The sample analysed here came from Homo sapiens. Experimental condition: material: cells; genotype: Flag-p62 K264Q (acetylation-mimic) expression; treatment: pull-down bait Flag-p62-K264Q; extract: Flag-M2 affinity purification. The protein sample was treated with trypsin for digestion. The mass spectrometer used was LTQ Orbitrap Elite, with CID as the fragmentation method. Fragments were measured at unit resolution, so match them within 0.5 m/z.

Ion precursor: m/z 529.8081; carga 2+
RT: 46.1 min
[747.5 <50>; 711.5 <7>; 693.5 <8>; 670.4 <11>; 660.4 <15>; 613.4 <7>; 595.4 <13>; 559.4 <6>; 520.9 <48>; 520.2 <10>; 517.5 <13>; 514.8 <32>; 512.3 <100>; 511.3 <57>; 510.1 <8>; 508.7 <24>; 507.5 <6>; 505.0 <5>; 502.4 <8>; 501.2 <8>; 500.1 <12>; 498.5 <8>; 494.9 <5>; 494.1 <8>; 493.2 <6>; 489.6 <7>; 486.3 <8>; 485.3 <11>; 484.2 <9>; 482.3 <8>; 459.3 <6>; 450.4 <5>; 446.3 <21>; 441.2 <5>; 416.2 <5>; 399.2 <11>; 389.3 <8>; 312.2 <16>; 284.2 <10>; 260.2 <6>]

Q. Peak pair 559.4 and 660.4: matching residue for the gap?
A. Taking the difference yields 101.0, in agreement with threonine (T), residue mass 101.0.

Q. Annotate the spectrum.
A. y2 at 260.2; a3 at 284.2; b3 at 312.2; y3 at 389.3; b4 at 399.2; y4 at 446.3; y9^2 at 459.3; b5-H2O at 482.3; precursor-H2O^2 at 520.9; y5 at 559.4; b6-H2O at 595.4; b6 at 613.4; y6 at 660.4; b7 at 670.4; y7 at 747.5

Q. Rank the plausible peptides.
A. (fo)-LGLSTLGELK (90%)